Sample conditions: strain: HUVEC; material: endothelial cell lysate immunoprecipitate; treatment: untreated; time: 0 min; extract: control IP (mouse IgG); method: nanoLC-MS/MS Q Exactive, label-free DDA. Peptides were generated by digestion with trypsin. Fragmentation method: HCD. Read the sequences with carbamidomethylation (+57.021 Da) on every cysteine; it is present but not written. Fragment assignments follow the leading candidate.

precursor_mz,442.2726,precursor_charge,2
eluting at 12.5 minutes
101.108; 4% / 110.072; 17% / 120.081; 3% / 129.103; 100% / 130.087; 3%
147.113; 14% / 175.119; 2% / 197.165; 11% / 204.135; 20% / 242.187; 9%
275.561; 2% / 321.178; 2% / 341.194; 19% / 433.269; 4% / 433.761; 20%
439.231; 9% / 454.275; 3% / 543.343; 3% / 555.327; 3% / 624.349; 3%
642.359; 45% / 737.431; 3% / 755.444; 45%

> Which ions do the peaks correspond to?
147.113: y1; 204.135: y2; 341.194: y3; 454.275: y4; 555.327: y5; 642.359: y6; 755.444: y7; 242.187: b2; 543.343: b5; 737.431: b7; 129.103: y1-H2O; 130.087: y1-NH3; 624.349: y6-H2O; 101.108: a1; 433.269: parent-H2O++; 433.761: parent-NH3++; 439.231: internal STIH; 110.072: immonium H

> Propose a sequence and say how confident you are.
1. KLSTIHGK, 99%

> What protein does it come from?
Dedicator of cytokinesis protein 7 (DOCK7, Q96N67), residues 1813 to 1820.

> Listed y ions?
y1, y2, y3, y4, y5, y6 and y7.